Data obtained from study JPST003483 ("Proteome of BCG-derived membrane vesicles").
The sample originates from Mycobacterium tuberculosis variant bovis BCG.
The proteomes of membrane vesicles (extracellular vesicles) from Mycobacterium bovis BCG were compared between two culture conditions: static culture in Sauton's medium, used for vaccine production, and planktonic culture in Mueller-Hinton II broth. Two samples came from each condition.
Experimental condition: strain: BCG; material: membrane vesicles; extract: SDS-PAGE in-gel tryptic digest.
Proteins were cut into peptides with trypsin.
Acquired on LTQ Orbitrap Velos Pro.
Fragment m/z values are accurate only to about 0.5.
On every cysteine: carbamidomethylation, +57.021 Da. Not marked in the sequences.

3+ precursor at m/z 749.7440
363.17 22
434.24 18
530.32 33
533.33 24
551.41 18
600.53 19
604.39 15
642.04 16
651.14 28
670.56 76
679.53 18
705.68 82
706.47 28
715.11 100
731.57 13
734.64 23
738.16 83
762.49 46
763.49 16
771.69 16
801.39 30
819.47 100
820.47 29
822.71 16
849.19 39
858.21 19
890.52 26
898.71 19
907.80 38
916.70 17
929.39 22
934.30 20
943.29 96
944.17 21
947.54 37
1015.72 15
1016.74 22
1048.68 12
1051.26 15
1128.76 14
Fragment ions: y3 +SEK (363.17); y4 +A (434.24); y5 +V (533.33); y6 +A (604.39); y8 +GT (762.49); y9 +G (819.47); y10 +A (890.52); y11 +G (947.54); y12 +T (1048.68); b5 (530.32); b9 (1015.72); b10 +I (1128.76); b11++ +A (600.53); b12++ +T (651.14); b13++ +G (679.53); b14++ +A (715.11); b17++ +GGT (822.71); b18++ +A (858.21); b19++ +V (907.80); b20++ +A (943.29); b22++ +SE (1051.26); y13-H2O++ (551.41); b12-H2O++ (642.04); b13-H2O++ (670.56); b15-H2O++ (734.64); b18-H2O++ (849.19); b19-H2O++ (898.71); b20-H2O++ (934.30); y8 isotope (763.49); y9 isotope (820.47)
Likeliest peptide: DPFGIKPLFIATGAGGTAVASEK (confidence 99%)
PTMs: none
Formula: C103H163N25O31
Theoretical neutral mass: 2246.1947 Da
Mass error: +6.9 ppm
Source protein: Putative asparagine synthetase [glutamine-hydrolyzing] (asnB, P9WN33)
Species: Mycobacterium tuberculosis
Observed mass: 2246.210 Da
Residues the ladder does not order: D1-I5, K6-F9, G16-T17, S21-E22